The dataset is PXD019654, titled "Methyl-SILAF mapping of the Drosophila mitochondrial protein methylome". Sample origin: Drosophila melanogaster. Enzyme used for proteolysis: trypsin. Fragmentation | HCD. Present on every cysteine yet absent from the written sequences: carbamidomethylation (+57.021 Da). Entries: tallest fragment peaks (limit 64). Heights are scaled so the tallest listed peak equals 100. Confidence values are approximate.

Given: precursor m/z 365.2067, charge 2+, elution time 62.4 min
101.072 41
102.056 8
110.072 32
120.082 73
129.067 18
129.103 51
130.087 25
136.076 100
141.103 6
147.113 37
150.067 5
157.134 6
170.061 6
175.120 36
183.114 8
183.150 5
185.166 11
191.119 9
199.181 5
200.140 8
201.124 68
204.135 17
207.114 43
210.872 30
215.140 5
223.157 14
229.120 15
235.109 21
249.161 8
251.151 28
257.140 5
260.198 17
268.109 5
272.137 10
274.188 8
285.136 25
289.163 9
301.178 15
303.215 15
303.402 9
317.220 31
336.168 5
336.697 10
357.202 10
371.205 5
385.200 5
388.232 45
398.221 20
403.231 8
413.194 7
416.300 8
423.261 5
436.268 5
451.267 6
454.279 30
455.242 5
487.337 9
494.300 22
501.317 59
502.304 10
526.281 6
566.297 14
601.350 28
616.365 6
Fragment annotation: [(147.113, "y1 +K"), (204.135, "y2 +G"), (317.220, "y3 +I"), (601.350, "y5 +HF"), (301.178, "y5++"), (336.697, "y6++ +A"), (129.067, "b2 +GA"), (413.194, "b4 +HF"), (526.281, "b5 +I"), (129.103, "y1-H2O"), (130.087, "y1-NH3"), (101.072, "a2"), (385.200, "a4"), (398.221, "int HFI"), (455.242, "int HFIG"), (110.072, "imm(H)"), (120.082, "imm(F)")]
Plausible peptides:
* GAHFIGK 0.75
* GAFHIGK 0.20
Two adjacent residues could be the other way round.
Measured neutral mass: 728.399 Da